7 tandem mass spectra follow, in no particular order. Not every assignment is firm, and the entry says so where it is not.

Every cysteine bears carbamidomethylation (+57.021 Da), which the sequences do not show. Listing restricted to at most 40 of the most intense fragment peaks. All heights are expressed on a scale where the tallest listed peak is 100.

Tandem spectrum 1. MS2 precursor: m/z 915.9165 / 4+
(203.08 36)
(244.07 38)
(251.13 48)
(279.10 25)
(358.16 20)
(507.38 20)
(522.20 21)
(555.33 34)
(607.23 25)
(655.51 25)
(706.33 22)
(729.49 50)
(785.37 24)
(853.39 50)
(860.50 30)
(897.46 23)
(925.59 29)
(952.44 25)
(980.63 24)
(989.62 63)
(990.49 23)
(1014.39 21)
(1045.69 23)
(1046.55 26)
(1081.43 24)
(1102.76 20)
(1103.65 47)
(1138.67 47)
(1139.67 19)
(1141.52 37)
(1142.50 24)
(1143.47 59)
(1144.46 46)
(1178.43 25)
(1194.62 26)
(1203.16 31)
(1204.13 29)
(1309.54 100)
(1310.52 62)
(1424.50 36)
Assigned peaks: -
Possible peptides: no peptide assigned

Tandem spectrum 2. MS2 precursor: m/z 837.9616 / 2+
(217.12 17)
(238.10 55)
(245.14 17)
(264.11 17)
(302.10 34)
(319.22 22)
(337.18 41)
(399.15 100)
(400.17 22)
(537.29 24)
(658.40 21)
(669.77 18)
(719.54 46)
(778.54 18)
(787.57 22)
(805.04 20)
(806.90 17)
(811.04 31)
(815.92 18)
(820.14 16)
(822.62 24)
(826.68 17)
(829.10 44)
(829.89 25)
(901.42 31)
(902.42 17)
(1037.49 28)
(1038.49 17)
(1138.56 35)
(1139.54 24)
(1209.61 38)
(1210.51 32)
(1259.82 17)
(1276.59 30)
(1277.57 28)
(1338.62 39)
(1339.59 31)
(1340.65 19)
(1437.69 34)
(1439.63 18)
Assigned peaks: 238.10 (b2), 302.10 (y2), 319.22 (b3-18), 337.18 (b3), 399.15 (y3), 400.17 (y3 M+1), 537.29 (b5), 658.40 (y6), 669.77 (y12^2+), 719.54 (y13^2+), 778.54 (y14-18^2+), 787.57 (y14^2+), 829.10 (precursor-18^2+), 901.42 (y8), 902.42 (y8 M+1), 1037.49 (y9), 1038.49 (y9 M+1), 1138.56 (y10), 1139.54 (y10 M+1), 1209.61 (y11), 1210.51 (y11 M+1), 1276.59 (b12), 1277.57 (b12 M+1), 1338.62 (y12), 1339.59 (y12 M+1), 1437.69 (y13)
Possible peptides:
- TK(+8)VEATK(+8)NETSAPFK(+8) (confidence 0.99)
Intensity explained: 76%; Protein: Bifunctional glutamate/proline--tRNA ligase (EPRS1, P07814)

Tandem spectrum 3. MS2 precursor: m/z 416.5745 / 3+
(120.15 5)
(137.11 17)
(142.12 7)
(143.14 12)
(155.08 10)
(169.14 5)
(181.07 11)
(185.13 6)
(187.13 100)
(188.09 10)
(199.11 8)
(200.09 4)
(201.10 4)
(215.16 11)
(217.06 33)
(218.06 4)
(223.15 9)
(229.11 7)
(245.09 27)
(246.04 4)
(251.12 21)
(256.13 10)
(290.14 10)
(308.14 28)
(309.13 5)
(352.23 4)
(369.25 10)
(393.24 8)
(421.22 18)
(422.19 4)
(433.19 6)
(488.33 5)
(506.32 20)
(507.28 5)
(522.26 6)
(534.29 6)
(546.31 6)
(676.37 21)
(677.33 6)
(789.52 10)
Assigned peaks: 137.11 (y1-18), 155.08 (y1), 185.13 (y3^2+), 187.13 (a2), 215.16 (b2), 256.13 (y2), 352.23 (y3-17), 369.25 (y3), 506.32 (y4), 507.28 (y4 M+1), 676.37 (y6), 677.33 (y6 M+1), 789.52 (y7)
Possible peptides:
- TLDELGIHLTK(+8) (confidence 0.99)
Intensity explained: 46%; Protein: 116 kDa U5 small nuclear ribonucleoprotein component (EFTUD2, Q15029)

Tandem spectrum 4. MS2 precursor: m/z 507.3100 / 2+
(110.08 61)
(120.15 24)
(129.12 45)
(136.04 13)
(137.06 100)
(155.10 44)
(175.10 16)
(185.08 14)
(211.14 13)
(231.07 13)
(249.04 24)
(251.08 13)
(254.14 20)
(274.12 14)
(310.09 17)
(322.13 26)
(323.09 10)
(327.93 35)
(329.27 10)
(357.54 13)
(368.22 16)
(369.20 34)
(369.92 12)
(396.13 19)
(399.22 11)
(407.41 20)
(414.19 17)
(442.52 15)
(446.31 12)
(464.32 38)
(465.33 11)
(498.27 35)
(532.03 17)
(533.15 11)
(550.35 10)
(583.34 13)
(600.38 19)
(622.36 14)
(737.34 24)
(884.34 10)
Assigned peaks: 110.08 (imm. H), 120.15 (imm. F), 137.06 (y1-18), 155.10 (y1), 249.04 (a2), 254.14 (y2), 369.20 (y6^2+), 396.13 (b3-18), 414.19 (b3), 446.31 (y4-18), 464.32 (y4), 465.33 (y4 M+1), 498.27 (precursor-18^2+), 550.35 (b4), 583.34 (y5-17), 600.38 (y5), 737.34 (y6)
Possible peptides:
- EFHK(+8)PLVK(+8) (confidence 0.99)
Intensity explained: 57%

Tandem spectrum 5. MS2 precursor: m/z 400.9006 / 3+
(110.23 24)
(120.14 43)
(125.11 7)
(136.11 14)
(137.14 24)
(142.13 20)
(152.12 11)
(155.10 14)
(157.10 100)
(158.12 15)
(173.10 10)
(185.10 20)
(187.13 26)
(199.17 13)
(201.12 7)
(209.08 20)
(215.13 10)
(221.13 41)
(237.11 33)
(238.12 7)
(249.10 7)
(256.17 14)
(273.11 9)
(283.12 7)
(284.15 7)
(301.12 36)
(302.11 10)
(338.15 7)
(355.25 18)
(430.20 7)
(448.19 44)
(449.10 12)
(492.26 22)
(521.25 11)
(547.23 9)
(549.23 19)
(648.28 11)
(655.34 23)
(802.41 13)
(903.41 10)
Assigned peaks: 120.14 (imm. F), 136.11 (imm. Y), 137.14 (y1-18), 155.10 (y1), 157.10 (a2), 185.10 (b2), 256.17 (y2), 338.15 (y3-17), 355.25 (y3), 492.26 (y4), 655.34 (y5), 802.41 (y6), 903.41 (y7)
Possible peptides:
- ALLTFYHVTK(+8) (confidence 0.99)
Intensity explained: 43%; Protein: Importin-11 (IPO11, Q9UI26)

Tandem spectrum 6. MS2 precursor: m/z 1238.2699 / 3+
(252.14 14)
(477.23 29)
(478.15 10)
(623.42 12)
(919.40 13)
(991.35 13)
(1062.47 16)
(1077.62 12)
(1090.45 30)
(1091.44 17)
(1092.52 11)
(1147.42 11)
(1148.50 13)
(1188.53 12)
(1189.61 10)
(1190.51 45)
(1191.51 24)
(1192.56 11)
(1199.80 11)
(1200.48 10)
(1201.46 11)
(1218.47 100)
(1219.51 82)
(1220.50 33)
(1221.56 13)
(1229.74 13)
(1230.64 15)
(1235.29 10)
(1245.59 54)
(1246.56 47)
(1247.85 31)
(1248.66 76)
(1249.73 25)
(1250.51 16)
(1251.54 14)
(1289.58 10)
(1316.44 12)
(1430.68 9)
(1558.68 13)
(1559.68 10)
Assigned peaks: -
Possible peptides: unassigned

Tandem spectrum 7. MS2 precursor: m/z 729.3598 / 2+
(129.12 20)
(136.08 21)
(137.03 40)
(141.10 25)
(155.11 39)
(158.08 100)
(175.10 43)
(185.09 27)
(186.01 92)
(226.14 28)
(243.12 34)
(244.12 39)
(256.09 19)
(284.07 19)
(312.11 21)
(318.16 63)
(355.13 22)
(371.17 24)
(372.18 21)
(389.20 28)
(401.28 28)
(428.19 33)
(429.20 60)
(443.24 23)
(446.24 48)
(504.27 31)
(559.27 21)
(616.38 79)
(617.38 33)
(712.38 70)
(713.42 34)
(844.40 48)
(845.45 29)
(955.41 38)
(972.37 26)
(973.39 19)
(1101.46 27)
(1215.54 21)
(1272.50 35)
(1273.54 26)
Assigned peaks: 136.08 (imm. Y), 137.03 (y1-18), 155.11 (y1), 158.08 (a2), 186.01 (b2), 226.14 (b3-17), 243.12 (b3), 318.16 (y2), 428.19 (y3-18), 429.20 (y3-17), 446.24 (y3), 559.27 (y4), 616.38 (y5), 617.38 (y5 M+1), 844.40 (y7), 845.45 (y7 M+1), 972.37 (y8), 973.39 (y8 M+1), 1101.46 (y9), 1215.54 (y10), 1272.50 (y11), 1273.54 (y11 M+1)
Possible peptides:
- NAGNEQDLGIQYK(+8) (confidence 0.99)
Intensity explained: 64%; Protein: Catenin alpha-1 (CTNNA1, P35221)

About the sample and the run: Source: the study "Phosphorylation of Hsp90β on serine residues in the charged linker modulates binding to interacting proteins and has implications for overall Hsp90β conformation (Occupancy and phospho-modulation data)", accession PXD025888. The specimen is from Homo sapiens. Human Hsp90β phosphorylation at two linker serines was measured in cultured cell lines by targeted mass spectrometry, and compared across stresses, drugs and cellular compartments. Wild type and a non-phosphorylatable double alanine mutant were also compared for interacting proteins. The mass spectrometer used for acquisition was Orbitrap Fusion. Fragment tolerance: 0.5 m/z.